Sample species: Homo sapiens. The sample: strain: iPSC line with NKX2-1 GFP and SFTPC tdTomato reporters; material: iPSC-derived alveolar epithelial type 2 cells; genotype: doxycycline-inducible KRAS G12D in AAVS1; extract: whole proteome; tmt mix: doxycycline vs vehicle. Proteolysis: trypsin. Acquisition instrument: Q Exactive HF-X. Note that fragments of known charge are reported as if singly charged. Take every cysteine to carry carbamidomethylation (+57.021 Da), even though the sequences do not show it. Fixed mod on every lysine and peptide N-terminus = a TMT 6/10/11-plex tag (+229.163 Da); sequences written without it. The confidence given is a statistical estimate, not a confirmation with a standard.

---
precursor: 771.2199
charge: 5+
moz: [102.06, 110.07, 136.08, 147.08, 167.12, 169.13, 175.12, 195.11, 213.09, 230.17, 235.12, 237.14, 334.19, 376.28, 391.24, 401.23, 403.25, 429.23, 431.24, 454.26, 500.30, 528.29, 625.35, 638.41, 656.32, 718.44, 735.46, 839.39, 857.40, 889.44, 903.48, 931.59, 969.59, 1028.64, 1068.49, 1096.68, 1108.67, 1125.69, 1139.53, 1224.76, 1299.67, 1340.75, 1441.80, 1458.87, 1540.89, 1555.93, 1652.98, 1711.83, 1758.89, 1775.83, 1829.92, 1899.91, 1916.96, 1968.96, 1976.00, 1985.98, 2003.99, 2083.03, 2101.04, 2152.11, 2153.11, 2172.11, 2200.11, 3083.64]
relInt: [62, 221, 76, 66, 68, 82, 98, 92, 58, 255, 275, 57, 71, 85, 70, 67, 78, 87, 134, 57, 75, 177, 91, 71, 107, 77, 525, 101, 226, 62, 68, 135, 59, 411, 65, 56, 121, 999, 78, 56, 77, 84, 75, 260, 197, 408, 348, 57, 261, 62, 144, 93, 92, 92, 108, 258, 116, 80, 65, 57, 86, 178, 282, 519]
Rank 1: SHSDNSPNAFKDASSPVPPPHVPPPVPPLRPR
Confidence: very high
Mods: only the fixed ones | Calculated monoisotopic mass: 3851.0637 Da | Precursor mass error: -0.1 ppm | Cleavages seen: 20 of 31 | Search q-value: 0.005 | Protein match: Sorbin and SH3 domain-containing protein 2 (SORBS2, O94875) | Protein's organism: Homo sapiens | Residues whose order the peaks leave open: S1-H2, S3-D4, N5-S6, P7-N8, F10-D12, P20-H21, P25-V26, P28-P31
Annotation: imm. H at 110.07; PP-28 internal at 167.12; y1 at 175.12; PP internal at 195.11; tag ion at 230.17; PH internal at 235.12; HV internal at 237.14; PHV internal at 334.19; PVPP internal at 391.24; PPPH internal at 429.23; PPHV internal at 431.24; b2 at 454.26; PPPHV internal at 528.29; PVPPPH internal at 625.35; y5 at 638.41; b4 at 656.32; y6-17 at 718.44; y6 at 735.46; b6-18 at 839.39; b6 at 857.40; y8 at 931.59; y9 at 1028.64; b8 at 1068.49; y10-17 at 1108.67; y10 at 1125.69; b9 at 1139.53; y11 at 1224.76; y13 at 1458.87; y14 at 1555.93; y15 at 1652.98; b12 at 1758.89; b13 at 1829.92; b14 at 1916.96; a15 at 1976.00; b15-18 at 1985.98; b15 at 2003.99; b16-18 at 2083.03; b16 at 2101.04; a17 at 2172.11; b17 at 2200.11